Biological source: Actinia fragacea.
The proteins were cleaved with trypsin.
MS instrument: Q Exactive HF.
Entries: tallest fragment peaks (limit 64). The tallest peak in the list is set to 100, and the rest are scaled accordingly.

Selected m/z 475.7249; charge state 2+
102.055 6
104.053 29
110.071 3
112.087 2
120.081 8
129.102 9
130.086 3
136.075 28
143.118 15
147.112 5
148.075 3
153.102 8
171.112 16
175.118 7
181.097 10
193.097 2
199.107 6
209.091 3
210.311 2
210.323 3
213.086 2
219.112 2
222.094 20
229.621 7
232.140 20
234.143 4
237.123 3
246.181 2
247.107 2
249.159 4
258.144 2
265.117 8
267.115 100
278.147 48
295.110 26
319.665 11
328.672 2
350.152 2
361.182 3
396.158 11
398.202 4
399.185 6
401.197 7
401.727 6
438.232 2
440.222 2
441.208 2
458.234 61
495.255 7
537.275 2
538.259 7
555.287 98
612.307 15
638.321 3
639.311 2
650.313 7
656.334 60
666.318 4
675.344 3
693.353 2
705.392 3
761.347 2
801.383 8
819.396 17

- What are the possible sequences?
  MYTPPEGR
Reliability: firm, 99%

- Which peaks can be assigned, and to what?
  immonium E = 102.055; immonium M = 104.053; immonium R-NH3 = 112.087; immonium Y = 136.075; int. TP-CO = 171.112; y1 = 175.118; int. TP-H2O = 181.097; int. TP = 199.107; y4++ = 229.621; y2 = 232.140; int. YT-CO = 237.123; int. YT-H2O = 247.107; int. YT = 265.117; a2 = 267.115; y5++ = 278.147; b2 = 295.110; y6-H2O++ = 319.665; y6++ = 328.672; y3 = 361.182; b3 = 396.158; y7-H2O++ = 401.197; y4-H2O = 440.222; y4-NH3 = 441.208; y4 = 458.234; y5-H2O = 537.275; y5-NH3 = 538.259; y5 = 555.287; y6-H2O = 638.321; y6-NH3 = 639.311; y6 = 656.334; y7-H2O = 801.383; y7 = 819.396

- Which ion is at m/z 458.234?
  The m/z 458.234 peak is y4, meaning the last 4 residues (PEGR), charge 1+.

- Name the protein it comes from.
  Spectrin beta chain (LOC116290061, A0A6P8HCV3, Actinia tenebrosa), residues 417 to 424.

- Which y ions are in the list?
  y1, y2, y3, y4, y5, y6 and y7.

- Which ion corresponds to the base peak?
  m/z 267.115 is a2: the first 2 residues (MY), charge 1+, minus CO.